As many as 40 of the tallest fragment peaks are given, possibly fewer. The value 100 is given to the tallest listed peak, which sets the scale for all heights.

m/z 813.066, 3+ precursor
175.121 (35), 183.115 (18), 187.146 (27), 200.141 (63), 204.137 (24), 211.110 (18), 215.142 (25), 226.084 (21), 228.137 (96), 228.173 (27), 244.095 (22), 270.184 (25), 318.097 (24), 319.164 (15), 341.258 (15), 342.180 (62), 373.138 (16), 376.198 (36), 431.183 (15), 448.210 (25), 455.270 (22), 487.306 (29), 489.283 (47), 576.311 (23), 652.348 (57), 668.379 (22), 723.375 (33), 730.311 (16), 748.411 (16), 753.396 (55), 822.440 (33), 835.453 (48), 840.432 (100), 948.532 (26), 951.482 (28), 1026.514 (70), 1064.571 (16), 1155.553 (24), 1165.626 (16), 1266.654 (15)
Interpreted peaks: 840.43 = y7, 228.14 = b2, 1026.51 = y8, 200.14 = a2, 342.18 = b3, 652.35 = y5, 753.40 = y6, 489.28 = y4, 376.20 = y3, 175.12 = y1, 1155.55 = y9, 668.38 = b6, 244.10 = int. EN, 455.27 = b4, 226.08 = int. EN-H2O, 211.11 = b2-NH3, 373.14 = int. ENE
Matches:
1) NLNINVQLENEEWSTYINSR as its M+1 isotope [40%]
2) NLNINVQLEN(deam)EEWSTYINSR [35%]
3) NLNINVQ(deam)LENEEWSTYINSR [15%]
4) other [10%]
Precursor neutral mass: 2436.176 Da (M+1 peak)

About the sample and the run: The sample was obtained from Borreliella burgdorferi. Sample conditions: strain: B31; time: stationary phase; method: Q Exactive.